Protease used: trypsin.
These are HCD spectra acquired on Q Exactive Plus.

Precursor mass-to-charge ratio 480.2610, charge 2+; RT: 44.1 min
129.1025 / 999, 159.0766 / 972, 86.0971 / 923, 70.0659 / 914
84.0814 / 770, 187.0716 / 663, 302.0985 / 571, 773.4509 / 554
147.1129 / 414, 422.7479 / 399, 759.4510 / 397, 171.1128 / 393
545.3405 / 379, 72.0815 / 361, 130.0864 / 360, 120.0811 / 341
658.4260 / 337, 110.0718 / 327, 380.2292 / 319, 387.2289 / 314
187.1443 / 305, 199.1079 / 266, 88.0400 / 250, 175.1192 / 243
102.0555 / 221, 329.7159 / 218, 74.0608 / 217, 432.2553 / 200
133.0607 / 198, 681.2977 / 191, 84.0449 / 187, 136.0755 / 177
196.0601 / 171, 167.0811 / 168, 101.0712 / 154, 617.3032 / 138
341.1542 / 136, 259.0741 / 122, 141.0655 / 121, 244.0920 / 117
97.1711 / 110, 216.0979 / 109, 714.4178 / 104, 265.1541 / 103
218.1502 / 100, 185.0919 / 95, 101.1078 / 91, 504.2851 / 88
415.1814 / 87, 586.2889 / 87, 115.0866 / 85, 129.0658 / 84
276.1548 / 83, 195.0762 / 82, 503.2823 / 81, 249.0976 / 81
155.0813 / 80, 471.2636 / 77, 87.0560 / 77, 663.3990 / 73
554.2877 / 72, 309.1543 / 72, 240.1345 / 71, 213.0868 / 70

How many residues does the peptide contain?
Length: 8 residues.

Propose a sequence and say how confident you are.
DADLIREK (almost certain)

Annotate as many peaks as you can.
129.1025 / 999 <y1-H2O>, 159.0766 / 972 <a2>, 86.0971 / 923 <immonium L/I>, 70.0659 / 914 <?>
84.0814 / 770 <immonium K-NH3>, 187.0716 / 663 <b2>, 302.0985 / 571 <b3>, 773.4509 / 554 <y6>
147.1129 / 414 <y1>, 422.7479 / 399 <y7²⁺>, 759.4510 / 397 <?>, 171.1128 / 393 <?>
545.3405 / 379 <y4>, 72.0815 / 361 <?>, 130.0864 / 360 <y1-NH3>, 120.0811 / 341 <?>
658.4260 / 337 <y5>, 110.0718 / 327 <?>, 380.2292 / 319 <?>, 387.2289 / 314 <y6²⁺>
187.1443 / 305 <?>, 199.1079 / 266 <?>, 88.0400 / 250 <a1>, 175.1192 / 243 <?>
102.0555 / 221 <immonium E>, 329.7159 / 218 <y5²⁺>, 74.0608 / 217 <?>, 432.2553 / 200 <y3>
133.0607 / 198 <?>, 681.2977 / 191 <?>, 84.0449 / 187 <immonium E-H2O>, 136.0755 / 177 <?>
196.0601 / 171 <?>, 167.0811 / 168 <?>, 101.0712 / 154 <?>, 617.3032 / 138 <?>
341.1542 / 136 <?>, 259.0741 / 122 <?>, 141.0655 / 121 <?>, 244.0920 / 117 <?>
97.1711 / 110 <?>, 216.0979 / 109 <?>, 714.4178 / 104 <?>, 265.1541 / 103 <?>
218.1502 / 100 <?>, 185.0919 / 95 <?>, 101.1078 / 91 <immonium K>, 504.2851 / 88 <?>
415.1814 / 87 <b4>, 586.2889 / 87 <?>, 115.0866 / 85 <?>, 129.0658 / 84 <?>
276.1548 / 83 <y2>, 195.0762 / 82 <?>, 503.2823 / 81 <?>, 249.0976 / 81 <?>
155.0813 / 80 <?>, 471.2636 / 77 <?>, 87.0560 / 77 <?>, 663.3990 / 73 <?>
554.2877 / 72 <?>, 309.1543 / 72 <?>, 240.1345 / 71 <?>, 213.0868 / 70 <?>

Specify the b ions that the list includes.
b2, b3 and b4.

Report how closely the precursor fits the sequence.
Error in ppm: -1.0 (calculated m/z 480.2615).

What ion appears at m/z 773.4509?
Identity of m/z 773.4509: y6 - the last 6 residues (DLIREK), charge 1+.

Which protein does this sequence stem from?
Karst, isoform E (kst, A8JNJ6), residues 2796 to 2803.